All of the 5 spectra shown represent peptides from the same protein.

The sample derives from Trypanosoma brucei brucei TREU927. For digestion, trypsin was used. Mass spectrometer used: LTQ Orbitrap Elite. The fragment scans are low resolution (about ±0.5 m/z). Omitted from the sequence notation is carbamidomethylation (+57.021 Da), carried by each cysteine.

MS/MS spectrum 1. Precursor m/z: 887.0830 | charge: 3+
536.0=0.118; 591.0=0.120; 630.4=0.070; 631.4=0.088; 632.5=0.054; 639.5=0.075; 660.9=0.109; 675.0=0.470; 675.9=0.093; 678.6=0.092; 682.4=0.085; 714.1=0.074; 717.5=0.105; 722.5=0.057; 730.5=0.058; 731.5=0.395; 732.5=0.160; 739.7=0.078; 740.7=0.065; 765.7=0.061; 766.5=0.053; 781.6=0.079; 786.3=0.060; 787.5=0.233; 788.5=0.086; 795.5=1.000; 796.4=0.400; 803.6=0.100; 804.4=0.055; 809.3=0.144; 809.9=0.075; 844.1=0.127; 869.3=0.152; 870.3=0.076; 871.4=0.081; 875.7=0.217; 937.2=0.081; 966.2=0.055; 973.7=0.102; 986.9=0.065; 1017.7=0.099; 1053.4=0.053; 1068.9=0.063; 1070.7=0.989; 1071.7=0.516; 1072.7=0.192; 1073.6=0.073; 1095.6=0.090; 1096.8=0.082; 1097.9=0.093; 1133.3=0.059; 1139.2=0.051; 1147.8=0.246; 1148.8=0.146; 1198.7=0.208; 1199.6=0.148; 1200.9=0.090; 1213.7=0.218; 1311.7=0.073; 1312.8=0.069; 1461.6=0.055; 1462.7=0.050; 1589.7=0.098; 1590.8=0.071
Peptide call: YAMTCCEHSHAIQPWGVMLLVR
Certainty: very strong
Assignments:
y(5)	631.4
y(6)	730.5
y(7)	787.5
y(8)	973.7
y(9)	1070.7
y(9)++	536.0
y(10)	1198.7
y(11)	1311.7
y(17)+++	678.6
y(19)++	1147.8
y(20)+++	809.3
b(8)	1053.4
b(10)++	639.5
b(11)++	675.0
b(12)	1461.6
b(12)++	731.5
b(13)	1589.7
b(13)++	795.5
b(14)++	844.1
b(12)-H2O++	722.5
b(13)-H2O++	786.3
y(16)++ or b(15)++	937.2
y(7) 13C	788.5
y(9) 13C	1071.7
y(10) 13C	1199.6
y(11) 13C	1312.8
b(12) 13C	1462.7
b(13) 13C	1590.8

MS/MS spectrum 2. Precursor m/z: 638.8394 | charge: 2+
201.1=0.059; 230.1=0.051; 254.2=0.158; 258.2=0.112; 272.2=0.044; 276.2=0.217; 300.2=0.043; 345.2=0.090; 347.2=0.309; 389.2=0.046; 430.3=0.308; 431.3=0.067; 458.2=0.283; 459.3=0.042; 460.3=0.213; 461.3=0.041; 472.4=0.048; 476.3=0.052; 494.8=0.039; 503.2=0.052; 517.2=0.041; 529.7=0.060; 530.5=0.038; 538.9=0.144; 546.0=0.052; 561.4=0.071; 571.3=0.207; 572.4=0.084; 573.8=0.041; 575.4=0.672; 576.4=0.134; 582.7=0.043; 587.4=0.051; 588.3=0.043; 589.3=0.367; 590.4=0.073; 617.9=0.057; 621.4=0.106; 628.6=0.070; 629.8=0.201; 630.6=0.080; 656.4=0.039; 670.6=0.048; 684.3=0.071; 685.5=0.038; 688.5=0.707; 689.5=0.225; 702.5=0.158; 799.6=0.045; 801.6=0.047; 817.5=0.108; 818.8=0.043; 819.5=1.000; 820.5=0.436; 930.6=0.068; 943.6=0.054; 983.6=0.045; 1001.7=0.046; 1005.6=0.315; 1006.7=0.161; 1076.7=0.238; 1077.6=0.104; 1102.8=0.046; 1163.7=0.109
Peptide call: LSAWMLDLATR
Certainty: very strong
Assignments:
y(2)	276.2
y(3)	347.2
y(4)	460.3
y(5)	575.4
y(6)	688.5
y(7)	819.5
y(8)	1005.6
y(9)	1076.7
y(9)++	538.9
y(10)	1163.7
b(2)	201.1
b(3)	272.2
b(4)	458.2
b(5)	589.3
b(6)	702.5
b(7)	817.5
b(8)	930.6
b(9)	1001.7
y(2)-H2O	258.2
y(6)-H2O	670.6
y(7)-H2O	801.6
b(3)-H2O	254.2
b(5)-H2O	571.3
b(9)-H2O	983.6
a(4)	430.3
p-H2O++	629.8
b(4) 13C	459.3
y(4) 13C	461.3
b(5)-H2O 13C	572.4
y(5) 13C	576.4
b(5) 13C	590.4
y(6) 13C	689.5
y(7) 13C	820.5
y(8) 13C	1006.7
y(9) 13C	1077.6

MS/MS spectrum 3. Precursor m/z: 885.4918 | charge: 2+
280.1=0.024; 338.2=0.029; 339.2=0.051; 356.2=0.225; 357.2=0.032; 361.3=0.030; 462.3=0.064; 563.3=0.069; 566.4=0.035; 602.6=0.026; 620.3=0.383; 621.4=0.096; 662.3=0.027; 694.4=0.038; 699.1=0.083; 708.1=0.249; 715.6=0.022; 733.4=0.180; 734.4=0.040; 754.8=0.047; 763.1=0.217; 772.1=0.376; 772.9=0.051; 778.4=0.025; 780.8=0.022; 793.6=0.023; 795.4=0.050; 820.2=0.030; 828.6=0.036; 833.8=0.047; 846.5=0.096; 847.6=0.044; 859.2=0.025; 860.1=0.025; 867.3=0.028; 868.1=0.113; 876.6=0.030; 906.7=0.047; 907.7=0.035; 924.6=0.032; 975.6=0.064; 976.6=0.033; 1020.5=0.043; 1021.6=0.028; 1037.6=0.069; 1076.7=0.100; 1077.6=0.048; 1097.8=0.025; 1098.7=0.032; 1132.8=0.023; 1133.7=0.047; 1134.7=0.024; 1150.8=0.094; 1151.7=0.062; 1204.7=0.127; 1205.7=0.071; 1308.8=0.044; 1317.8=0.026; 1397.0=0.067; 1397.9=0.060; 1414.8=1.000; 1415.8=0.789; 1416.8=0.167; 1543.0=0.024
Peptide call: NLQPIQTEIIGTTSVR
Certainty: very strong
Assignments:
y(3)	361.3
y(4)	462.3
y(5)	563.3
y(6)	620.3
y(7)	733.4
y(8)	846.5
y(9)	975.6
y(10)	1076.7
y(11)	1204.7
y(12)	1317.8
y(13)	1414.8
y(13)++	708.1
y(14)	1543.0
y(14)++	772.1
b(3)	356.2
b(5)	566.4
b(6)	694.4
b(7)	795.4
b(8)	924.6
b(9)	1037.6
b(10)	1150.8
b(12)	1308.8
y(13)-H2O++	699.1
y(14)-H2O++	763.1
b(3)-H2O	338.2
b(3)-NH3	339.2
b(7)-NH3	778.4
b(9)-NH3	1020.5
b(10)-H2O	1132.8
b(10)-NH3	1133.7
p-H2O++	876.6
b(3) 13C	357.2
y(6) 13C	621.4
y(7) 13C	734.4
y(8) 13C	847.6
y(9) 13C	976.6
b(9)-NH3 13C	1021.6
y(10) 13C	1077.6
b(10)-NH3 13C	1134.7
b(10) 13C	1151.7
y(11) 13C	1205.7
y(13) 13C	1415.8

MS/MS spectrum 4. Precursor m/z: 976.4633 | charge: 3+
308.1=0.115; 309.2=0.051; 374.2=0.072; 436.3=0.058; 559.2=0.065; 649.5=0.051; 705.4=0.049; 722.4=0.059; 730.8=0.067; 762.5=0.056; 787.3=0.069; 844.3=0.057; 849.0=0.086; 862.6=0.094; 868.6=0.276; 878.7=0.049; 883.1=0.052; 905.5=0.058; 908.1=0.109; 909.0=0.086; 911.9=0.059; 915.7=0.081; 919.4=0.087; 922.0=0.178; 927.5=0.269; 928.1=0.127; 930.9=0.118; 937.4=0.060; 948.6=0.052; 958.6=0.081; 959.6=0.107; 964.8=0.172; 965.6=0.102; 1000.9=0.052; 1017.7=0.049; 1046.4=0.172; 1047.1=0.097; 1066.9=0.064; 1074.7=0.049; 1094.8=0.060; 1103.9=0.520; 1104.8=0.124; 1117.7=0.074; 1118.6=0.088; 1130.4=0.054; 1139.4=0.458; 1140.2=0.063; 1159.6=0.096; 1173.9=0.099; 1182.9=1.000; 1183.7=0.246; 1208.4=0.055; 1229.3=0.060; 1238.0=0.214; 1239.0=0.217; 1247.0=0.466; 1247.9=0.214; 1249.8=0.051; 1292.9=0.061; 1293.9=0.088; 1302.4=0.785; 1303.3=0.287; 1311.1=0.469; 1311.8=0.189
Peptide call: FCQQSADYLEILLQTHSMICDGGIK
Certainty: very strong
Assignments:
y(4)	374.2
y(7)	762.5
y(10)	1117.7
y(10)++	559.2
y(16)++	908.1
y(17)++	964.8
y(18)++	1046.4
y(19)++	1103.9
y(20)++	1139.4
y(21)++	1182.9
y(22)++	1247.0
y(23)++	1311.1
y(24)+++	927.5
b(2)	308.1
b(3)	436.3
b(6)	722.4
b(19)++	1140.2
b(6)-NH3	705.4
b(18)-H2O++	1074.7

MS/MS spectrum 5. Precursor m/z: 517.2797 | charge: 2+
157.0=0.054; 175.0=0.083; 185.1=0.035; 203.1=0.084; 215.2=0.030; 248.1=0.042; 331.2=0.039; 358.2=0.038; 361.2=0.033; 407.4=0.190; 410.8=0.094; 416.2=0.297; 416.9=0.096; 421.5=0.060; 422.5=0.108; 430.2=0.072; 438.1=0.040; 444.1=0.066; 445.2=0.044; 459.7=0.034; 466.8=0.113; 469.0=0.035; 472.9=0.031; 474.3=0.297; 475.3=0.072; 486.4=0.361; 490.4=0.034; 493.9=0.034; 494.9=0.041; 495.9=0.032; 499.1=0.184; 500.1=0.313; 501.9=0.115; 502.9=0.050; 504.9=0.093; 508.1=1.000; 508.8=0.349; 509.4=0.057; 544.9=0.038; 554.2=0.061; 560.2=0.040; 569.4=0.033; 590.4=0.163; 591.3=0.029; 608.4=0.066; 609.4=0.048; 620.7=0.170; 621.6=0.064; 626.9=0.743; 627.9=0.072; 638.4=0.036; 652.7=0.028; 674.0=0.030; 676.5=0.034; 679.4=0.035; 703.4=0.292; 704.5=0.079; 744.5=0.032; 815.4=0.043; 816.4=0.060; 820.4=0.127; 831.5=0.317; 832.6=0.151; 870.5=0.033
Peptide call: TTQLDNLTK
Certainty: very strong
Assignments:
y(2)	248.1
y(3)	361.2
y(5)	590.4
y(6)	703.4
y(7)	831.5
y(8)++	466.8
b(2)	203.1
b(3)	331.2
y(7)-H2O++	407.4
b(2)-H2O	185.1
b(8)-NH3	870.5
a(2)	175.0
y(7)++ or a(4)	416.2
p-H2O++	508.1
y(5) 13C	591.3
y(6) 13C	704.5
y(7) 13C	832.6

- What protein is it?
  RNA editing 3' exouridylylase MP99 (Tb10.70.3850, Q38BP2).

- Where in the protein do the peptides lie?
  LSAWMLDLATR (159-169), FCQQSADYLEILLQTHSMICDGGIK (349-373), YAMTCCEHSHAIQPWGVMLLVR (687-708), TTQLDNLTK (764-772), NLQPIQTEIIGTTSVR (859-874).

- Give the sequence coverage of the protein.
  Sequence coverage is 9% (83 of 907 residues).